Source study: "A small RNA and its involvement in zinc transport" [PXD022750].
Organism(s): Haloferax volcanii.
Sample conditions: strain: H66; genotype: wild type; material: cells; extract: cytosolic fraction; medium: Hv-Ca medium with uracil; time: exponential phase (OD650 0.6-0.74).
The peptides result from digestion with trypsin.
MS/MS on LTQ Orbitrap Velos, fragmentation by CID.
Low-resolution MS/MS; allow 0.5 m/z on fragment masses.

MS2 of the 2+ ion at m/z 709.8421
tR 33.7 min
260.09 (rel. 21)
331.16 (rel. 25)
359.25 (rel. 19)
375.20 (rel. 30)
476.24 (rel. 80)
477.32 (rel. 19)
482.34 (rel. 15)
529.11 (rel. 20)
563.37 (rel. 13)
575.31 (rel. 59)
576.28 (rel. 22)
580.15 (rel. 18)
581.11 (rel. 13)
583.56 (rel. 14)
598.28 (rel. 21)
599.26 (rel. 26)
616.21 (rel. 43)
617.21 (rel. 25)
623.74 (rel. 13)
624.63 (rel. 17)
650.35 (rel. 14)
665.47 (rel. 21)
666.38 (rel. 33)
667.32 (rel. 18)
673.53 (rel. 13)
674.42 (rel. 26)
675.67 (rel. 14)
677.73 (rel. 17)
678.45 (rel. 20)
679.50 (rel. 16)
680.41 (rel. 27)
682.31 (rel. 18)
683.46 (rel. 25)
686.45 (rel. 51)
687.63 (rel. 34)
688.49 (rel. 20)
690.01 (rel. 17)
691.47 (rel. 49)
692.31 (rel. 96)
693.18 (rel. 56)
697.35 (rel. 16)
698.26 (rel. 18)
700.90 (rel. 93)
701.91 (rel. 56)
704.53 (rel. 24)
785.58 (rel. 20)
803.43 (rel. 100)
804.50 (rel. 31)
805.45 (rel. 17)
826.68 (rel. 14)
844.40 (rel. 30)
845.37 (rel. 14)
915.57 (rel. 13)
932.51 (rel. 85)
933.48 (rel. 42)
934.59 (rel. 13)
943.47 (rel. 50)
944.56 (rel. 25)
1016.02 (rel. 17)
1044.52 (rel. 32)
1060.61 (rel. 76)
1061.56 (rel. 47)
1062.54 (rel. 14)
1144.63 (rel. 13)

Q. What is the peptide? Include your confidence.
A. SGDVQEVEVTAER (confidence 0.99)

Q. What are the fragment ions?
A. b3+ at 260.09, a4+ at 331.16, b4+ at 359.25, y3+ at 375.20, y4+ at 476.24, y4+ M+1 at 477.32, y5+ at 575.31, y5+ M+1 at 576.28, b6-H2O+ at 598.28, b6-NH3+ at 599.26, b6+ at 616.21, y12++ at 666.38, b7-H2O+ at 697.35, b7-NH3+ at 698.26, prec-H2O++ at 700.90, y7+ at 803.43, y7+ M+1 at 804.50, b8+ at 844.40, b8+ M+1 at 845.37, y8+ at 932.51, y8+ M+1 at 933.48, b9+ at 943.47, b9+ M+1 at 944.56, b10+ at 1044.52, y9+ at 1060.61, y9+ M+1 at 1061.56

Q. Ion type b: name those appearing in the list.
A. b3, b4, b6, b8, b9 and b10.

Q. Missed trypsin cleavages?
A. No missed cleavages.

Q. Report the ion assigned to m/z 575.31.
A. Ion y5+ is the peak at m/z 575.31: the last 5 residues (VTAER), charge 1+.